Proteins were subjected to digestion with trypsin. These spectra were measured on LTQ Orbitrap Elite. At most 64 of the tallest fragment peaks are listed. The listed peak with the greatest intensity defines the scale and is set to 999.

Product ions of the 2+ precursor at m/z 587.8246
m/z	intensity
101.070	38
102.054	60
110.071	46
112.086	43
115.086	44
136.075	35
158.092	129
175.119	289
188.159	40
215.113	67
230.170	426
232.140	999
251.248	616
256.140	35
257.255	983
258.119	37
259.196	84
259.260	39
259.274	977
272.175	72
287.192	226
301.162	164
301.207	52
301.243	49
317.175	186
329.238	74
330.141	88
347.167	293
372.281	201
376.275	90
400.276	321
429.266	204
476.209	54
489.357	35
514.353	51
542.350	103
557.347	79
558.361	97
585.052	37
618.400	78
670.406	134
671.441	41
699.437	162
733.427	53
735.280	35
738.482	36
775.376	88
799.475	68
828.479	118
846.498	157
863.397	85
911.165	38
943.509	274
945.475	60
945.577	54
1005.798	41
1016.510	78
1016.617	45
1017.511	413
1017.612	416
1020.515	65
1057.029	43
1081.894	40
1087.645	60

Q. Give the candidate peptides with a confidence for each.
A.
* (+229.16)-GIWLEN(+0.98)GR	0.99

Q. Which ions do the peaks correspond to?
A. 175.12 y1, 232.14 y2, 347.17 y3, 476.21 y4, 775.38 y6, 287.19 b1, 400.28 b2, 699.44 b4, 828.48 b5, 943.51 b6, 158.09 y1-NH3, 215.11 y2-NH3, 330.14 y3-NH3, 259.20 a1, 372.28 a2, 558.36 a3, 671.44 a4, 102.05 imm(E), 112.09 imm(R-NH3), 230.17 whole tag

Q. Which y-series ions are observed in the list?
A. y1, y2, y3, y4 and y6.

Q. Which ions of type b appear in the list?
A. b1, b2, b4, b5 and b6.

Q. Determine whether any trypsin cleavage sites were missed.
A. The peptide contains none.